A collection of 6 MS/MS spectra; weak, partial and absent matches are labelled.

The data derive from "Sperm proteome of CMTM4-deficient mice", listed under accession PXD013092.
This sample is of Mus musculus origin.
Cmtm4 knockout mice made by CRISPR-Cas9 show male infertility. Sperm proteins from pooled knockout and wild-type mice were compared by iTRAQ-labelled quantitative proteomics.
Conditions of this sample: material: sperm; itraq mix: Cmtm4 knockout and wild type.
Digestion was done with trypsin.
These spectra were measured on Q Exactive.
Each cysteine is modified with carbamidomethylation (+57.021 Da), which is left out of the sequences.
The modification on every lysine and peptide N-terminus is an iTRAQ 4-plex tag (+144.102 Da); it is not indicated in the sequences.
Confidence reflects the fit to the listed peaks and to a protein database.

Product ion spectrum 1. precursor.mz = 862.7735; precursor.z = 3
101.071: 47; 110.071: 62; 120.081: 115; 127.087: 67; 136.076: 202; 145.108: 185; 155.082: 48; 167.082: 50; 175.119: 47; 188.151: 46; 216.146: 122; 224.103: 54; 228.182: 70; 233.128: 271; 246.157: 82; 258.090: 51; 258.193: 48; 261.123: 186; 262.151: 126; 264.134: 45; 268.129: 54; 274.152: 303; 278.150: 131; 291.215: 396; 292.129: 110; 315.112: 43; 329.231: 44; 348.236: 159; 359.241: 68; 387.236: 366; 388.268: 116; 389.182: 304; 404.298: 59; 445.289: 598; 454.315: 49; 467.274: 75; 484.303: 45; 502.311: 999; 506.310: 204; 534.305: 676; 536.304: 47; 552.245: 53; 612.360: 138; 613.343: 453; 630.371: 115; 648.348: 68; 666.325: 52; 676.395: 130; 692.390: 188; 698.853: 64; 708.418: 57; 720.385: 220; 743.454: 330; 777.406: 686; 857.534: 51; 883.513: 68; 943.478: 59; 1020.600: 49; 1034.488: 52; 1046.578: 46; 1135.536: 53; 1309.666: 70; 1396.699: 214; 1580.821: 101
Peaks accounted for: 101.071: immonium Q | 120.081: immonium F | 127.087: internal-GP-28 | 136.076: immonium Y | 145.108: whole tag | 155.082: internal-GP | 233.128: internal-PY-28 | 246.157: a1 | 258.090: internal-PC | 261.123: internal-PY | 274.152: b1 | 291.215: y1 | 315.112: internal-GPC | 348.236: y2 | 359.241: a2 | 387.236: b2 | 445.289: y3 | 484.303: y4-18 | 502.311: y4 | 506.310: a3 | 534.305: b3 | 613.343: y5-17 | 630.371: y5 | 692.390: a4 | 720.385: b4 | 743.454: y6 | 777.406: b5 | 1034.488: b7 | 1135.536: b8
Best hit: EIFWGPCTPYQ[Deamidated]YRLQGPGK, uncertain, 55%; else EIFWGPCTPYQYRLQGPGK at M+1, outside chance, 30%

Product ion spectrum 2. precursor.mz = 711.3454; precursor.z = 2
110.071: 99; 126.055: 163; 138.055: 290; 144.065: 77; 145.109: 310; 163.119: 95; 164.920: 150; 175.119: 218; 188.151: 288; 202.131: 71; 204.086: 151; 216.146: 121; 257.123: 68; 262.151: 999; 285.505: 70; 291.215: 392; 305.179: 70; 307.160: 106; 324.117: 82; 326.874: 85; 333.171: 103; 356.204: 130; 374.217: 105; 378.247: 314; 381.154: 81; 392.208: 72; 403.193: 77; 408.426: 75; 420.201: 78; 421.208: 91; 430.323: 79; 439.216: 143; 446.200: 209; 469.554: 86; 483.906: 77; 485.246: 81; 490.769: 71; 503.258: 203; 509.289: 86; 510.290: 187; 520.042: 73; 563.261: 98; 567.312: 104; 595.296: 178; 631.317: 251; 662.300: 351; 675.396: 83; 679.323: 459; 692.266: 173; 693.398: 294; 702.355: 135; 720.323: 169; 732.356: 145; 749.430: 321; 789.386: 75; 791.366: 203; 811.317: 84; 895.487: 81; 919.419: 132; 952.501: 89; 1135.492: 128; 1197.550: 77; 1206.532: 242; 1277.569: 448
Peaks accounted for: 145.109: whole tag | 175.119: y1 | 188.151: a1 | 216.146: b1 | 257.123: internal-AAN | 262.151: y2 | 356.204: b3-18 | 374.217: b3 | 446.200: y4-18 | 485.246: b4-18 | 503.258: b4 | 631.317: b5 | 702.355: b6 | 720.323: y7 | 791.366: y8 | 919.419: y9 | 1135.492: y11 | 1206.532: y12
Best hit: AASEQAAANSN[Deamidated]SR, uncertain, 60%; else AASEQAAAN[Deamidated]SNSR, outside chance, 25%

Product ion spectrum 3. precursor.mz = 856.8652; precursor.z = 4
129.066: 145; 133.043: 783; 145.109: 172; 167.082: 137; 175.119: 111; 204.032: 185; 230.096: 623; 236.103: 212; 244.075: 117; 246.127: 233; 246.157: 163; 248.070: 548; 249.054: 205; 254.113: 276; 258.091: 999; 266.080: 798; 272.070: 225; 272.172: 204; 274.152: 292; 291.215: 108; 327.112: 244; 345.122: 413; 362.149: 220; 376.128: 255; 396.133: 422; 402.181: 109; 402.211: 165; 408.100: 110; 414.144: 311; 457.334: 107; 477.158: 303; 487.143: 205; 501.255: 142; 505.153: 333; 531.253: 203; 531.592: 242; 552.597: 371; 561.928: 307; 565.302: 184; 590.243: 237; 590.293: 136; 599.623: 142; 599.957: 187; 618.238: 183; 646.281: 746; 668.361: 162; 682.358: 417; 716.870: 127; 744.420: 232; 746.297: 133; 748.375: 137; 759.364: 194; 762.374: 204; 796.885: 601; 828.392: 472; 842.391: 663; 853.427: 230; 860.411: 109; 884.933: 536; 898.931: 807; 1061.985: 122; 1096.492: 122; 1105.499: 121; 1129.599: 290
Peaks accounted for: 133.043: immonium C(cam) | 145.109: whole tag | 246.157: a1 | 248.070: y2-18 | 266.080: y2 | 274.152: b1 | 327.112: internal-PCS-18 | 345.122: internal-PCS | 376.128: y3-18 | 402.181: internal-CLQ | 402.211: b2 | 408.100: internal-CSC | 505.153: internal-PCSC | 531.253: b3 | 561.928: b12^3+ | 565.302: b8^2+ | 599.623: b13^3+ | 599.957: b13^3+ M+1 | 618.238: internal-PCSCL | 646.281: b4 | 682.358: b10^2+ | 746.297: internal-PCSCLQ | 759.364: b5 | 762.374: b11^2+ | 842.391: b12^2+ | 860.411: b6 | 898.931: b13^2+ | 1061.985: b16-18^2+ | 1129.599: b8
Best hit: EQEDLTLRPHCCLPCSCLPCSCLQCS, probable, 90%

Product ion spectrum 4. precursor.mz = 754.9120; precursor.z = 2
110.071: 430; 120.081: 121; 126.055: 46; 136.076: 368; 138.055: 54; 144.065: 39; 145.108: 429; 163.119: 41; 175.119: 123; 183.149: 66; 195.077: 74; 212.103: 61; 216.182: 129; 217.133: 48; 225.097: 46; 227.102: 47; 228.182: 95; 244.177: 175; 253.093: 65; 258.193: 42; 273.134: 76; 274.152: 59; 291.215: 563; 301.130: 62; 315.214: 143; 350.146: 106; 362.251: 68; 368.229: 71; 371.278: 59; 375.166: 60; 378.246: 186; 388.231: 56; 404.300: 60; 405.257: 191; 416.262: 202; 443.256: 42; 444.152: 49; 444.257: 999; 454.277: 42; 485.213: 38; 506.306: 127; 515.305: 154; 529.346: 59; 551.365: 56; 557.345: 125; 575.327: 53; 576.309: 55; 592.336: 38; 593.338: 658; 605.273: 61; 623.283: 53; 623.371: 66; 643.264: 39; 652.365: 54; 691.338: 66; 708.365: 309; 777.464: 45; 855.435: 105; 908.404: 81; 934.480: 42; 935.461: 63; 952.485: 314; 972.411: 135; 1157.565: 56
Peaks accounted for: 120.081: immonium F | 145.108: whole tag | 216.182: a1 | 244.177: b1 | 291.215: y1 | 315.214: b2 | 388.231: y2-17 | 405.257: y2 | 416.262: a3 | 444.257: b3 | 506.306: y3 | 529.346: a4 | 557.345: b4 | 575.327: y4-18 | 576.309: y4-17 | 593.338: y4 | 691.338: y5-17 | 708.365: y5 | 855.435: y6 | 934.480: y7-18 | 935.461: y7-17 | 952.485: y7
Best hit: VAEIPFN[Deamidated]STNK, secure, 99%

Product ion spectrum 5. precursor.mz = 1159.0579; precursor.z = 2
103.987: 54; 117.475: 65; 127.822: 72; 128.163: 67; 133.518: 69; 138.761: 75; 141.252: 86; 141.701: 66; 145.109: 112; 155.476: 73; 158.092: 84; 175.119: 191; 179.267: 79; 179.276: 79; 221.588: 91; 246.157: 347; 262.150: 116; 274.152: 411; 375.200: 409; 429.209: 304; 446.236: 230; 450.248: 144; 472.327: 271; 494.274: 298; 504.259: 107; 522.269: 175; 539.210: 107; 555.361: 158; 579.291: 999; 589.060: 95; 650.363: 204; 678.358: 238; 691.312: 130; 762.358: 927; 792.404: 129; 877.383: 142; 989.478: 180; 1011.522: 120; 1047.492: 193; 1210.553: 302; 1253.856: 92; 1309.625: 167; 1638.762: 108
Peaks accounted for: 145.109: whole tag | 158.092: y1-17 | 175.119: y1 | 246.157: a1 | 262.150: y2 | 274.152: b1 | 375.200: b2 | 429.209: y4-17 | 446.236: y4 | 494.274: a3 | 504.259: b3-18 | 522.269: b3 | 579.291: b4 | 650.363: a5 | 678.358: b5 | 762.358: y7 | 792.404: b6 | 877.383: y8 | 989.478: b8-18 | 1047.492: y10 | 1210.553: y11 | 1309.625: y12 | 1638.762: y15
Best hit: ETFGVNNTVYGIDAMNPSSR at M+1, secure, 99%

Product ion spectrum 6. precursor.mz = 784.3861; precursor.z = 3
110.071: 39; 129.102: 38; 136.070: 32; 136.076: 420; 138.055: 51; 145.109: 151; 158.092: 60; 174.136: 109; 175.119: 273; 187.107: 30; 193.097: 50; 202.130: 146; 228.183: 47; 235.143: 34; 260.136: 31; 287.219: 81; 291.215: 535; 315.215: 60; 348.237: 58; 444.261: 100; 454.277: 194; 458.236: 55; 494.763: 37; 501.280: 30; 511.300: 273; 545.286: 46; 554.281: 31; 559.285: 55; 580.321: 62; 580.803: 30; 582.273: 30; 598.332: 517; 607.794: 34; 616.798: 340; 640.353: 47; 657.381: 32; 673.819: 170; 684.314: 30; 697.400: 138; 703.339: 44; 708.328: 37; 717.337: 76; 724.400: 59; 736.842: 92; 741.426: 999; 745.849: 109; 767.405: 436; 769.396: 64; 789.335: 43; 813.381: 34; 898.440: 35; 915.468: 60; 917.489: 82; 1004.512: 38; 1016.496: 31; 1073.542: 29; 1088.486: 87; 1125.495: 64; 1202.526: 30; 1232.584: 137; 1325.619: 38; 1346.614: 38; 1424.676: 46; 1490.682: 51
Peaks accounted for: 136.076: immonium Y | 145.109: whole tag | 174.136: a1 | 187.107: internal-VS | 202.130: b1 | 287.219: a2 | 291.215: y1 | 315.215: b2 | 444.261: b3 | 454.277: y2 | 458.236: b7^2+ | 501.280: b4 | 511.300: y3 | 559.285: b9^2+ | 580.321: y4-18 | 598.332: y4 | 607.794: b10-18^2+ | 616.798: b10^2+ | 640.353: b5-17 | 657.381: b5 | 673.819: b11^2+ | 697.400: y5 | 708.328: b12-18^2+ | 717.337: b12^2+ | 736.842: b13-18^2+ | 745.849: b13^2+ | 769.396: b6-17 | 898.440: b7-17 | 915.468: b7 | 917.489: y7 | 1004.512: y8 | 1232.584: b10 | 1490.682: b13
Best hit: GIEGREETTDNSGYVSGYK at M+1, secure, 99%